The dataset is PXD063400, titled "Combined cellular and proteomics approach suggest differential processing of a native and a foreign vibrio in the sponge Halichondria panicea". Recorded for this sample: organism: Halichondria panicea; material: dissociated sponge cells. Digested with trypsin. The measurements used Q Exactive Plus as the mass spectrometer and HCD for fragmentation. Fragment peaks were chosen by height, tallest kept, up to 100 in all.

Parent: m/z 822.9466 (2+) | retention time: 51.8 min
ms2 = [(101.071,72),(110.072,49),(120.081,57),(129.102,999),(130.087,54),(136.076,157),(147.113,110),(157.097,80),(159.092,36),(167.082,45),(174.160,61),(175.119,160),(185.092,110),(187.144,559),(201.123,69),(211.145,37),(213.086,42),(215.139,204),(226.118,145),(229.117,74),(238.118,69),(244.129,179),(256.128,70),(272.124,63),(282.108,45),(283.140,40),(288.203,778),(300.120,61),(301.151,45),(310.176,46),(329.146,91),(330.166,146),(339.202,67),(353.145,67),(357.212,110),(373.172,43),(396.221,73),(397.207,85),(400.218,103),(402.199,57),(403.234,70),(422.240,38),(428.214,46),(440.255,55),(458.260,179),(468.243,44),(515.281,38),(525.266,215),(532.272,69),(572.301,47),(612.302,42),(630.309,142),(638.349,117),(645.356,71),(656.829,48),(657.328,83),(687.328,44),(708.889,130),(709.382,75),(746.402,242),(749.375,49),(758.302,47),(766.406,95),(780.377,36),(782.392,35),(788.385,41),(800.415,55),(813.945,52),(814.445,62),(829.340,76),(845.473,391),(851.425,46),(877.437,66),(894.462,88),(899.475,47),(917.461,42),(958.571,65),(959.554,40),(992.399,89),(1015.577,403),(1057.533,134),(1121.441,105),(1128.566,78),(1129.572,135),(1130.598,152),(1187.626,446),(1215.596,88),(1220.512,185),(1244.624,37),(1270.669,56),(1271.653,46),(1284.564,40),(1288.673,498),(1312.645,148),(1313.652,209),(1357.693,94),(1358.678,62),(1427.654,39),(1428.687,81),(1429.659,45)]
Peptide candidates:
* LDKTGDGVITIEDLR, probability 60%
* LDKTGDGIVTIEDLR, probability 35%
These differ by one swap of neighbours.
Precursor neutral mass: 1643.879 Da
Fragment ions (best match):
y(1)	175.119
a(2)	201.123
b(2)	229.117
internal-DGV	272.124
y(2)	288.203
internal-GDGV	329.146
b(3)-H2O	339.202
b(3)	357.212
internal-DKTG	402.199
y(3)	403.234
b(4)-H2O	440.255
b(4)	458.260
b(5)	515.281
y(4)	532.272
b(6)-H2O	612.302
b(6)	630.309
y(5)	645.356
b(7)	687.328
y(13)^2+	708.889
y(6)	746.402
y(14)^2+	766.406
precursor-H2O^2+	813.945
precursor-H2O^2+ isotope	814.445
b(9)	899.475
y(9)	1015.577
y(10)	1130.598
y(11)	1187.626
y(12)-H2O	1270.669
y(12)-NH3	1271.653
y(12)	1288.673
b(13)	1357.693